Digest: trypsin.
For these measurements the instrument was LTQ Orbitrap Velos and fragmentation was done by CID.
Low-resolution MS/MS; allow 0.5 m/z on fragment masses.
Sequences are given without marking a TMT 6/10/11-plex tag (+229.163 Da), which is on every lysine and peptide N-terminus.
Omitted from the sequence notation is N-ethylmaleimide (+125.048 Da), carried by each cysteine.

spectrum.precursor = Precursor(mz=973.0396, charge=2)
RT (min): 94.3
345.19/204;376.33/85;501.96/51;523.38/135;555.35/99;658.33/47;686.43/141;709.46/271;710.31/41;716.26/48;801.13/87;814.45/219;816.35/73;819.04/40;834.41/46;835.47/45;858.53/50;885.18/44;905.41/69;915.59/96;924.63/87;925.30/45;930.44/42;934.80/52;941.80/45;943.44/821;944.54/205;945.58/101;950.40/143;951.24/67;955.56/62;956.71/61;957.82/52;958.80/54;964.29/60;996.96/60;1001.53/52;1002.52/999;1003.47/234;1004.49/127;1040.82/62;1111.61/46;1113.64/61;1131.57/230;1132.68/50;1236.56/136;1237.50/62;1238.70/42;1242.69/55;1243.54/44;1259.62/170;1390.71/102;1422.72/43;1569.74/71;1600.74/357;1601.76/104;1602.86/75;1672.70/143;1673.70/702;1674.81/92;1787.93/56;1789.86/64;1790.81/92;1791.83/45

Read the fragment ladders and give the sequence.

The 2+ precursor at m/z 973.0396 corresponds to a neutral mass of 1944.065 Da.

We read the y series from the C-terminus, starting from water plus a proton (19.018):
y1 376.33: +357.31 = K(+229.16)
y2 523.38: +147.05 = F
y3 709.46: +186.08 = W
y5 905.41: +195.95 = a gap (could be P + V, in either order)
y6 1002.52: +97.11 = P
y7 1131.57: +129.05 = E
y8 1259.62: +128.05 = Q
y9 1390.71: +131.09 = M
y11 1600.74: +210.03 = a gap (could be L/I + P, in either order)
The gap from the last y ion to the whole peptide (MH+) is 344.33, which corresponds to D with the terminal +229.16

b ions, from the N-terminus, starting at a proton (1.007):
b1 345.19: +344.18 = D with the terminal +229.16
b3 555.35: +210.16 = a gap (could be L/I + P, in either order)
b4 686.43: +131.08 = M
b5 814.45: +128.02 = Q
b6 943.44: +128.99 = E
b ion 1236.56: +293.12 = a gap (could be H + R, in either order)
b ion 1422.72: +186.16 = W
b ion 1569.74: +147.02 = F
Subtract the last b ion from the whole peptide (MH+, less water): 357.32 = K(+229.16)

From these steps alone: D<gap 210.16>MQEP<gap 195.95>WFK.

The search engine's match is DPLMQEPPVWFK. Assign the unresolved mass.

210.16 Da is PL, whose residues add up to 210.137.
195.95 Da is PV, whose residues add up to 196.121.
The whole peptide comes to 1944.058 Da, against 1944.065 measured.

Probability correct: 0.99
Peak assignments: 376.33 is y1+ +K, 523.38 is y2+ +F, 709.46 is y3+ +W, 905.41 is y5+ +PV, 1002.52 is y6+ +P, 501.96 is y6++, 1131.57 is y7+ +E, 1259.62 is y8+ +Q, 1390.71 is y9+ +M, 1600.74 is y11+ +PL, 801.13 is y11++, 345.19 is b1+ +D, 555.35 is b3+ +PL, 686.43 is b4+ +M, 814.45 is b5+ +Q, 943.44 is b6+ +E, 1236.56 is b9+ +PPV, 1422.72 is b10+ +W, 1569.74 is b11+ +F, 1113.64 is y7-H2O+, 1242.69 is y8-NH3+, 925.30 is b6-H2O+, 658.33 is a4+, 710.31 is y3+ M+1, 944.54 is b6+ M+1, 1003.47 is y6+ M+1, 1132.68 is y7+ M+1, 1237.50 is b9+ M+1, 1243.54 is y8-NH3+ M+1, 1601.76 is y11+ M+1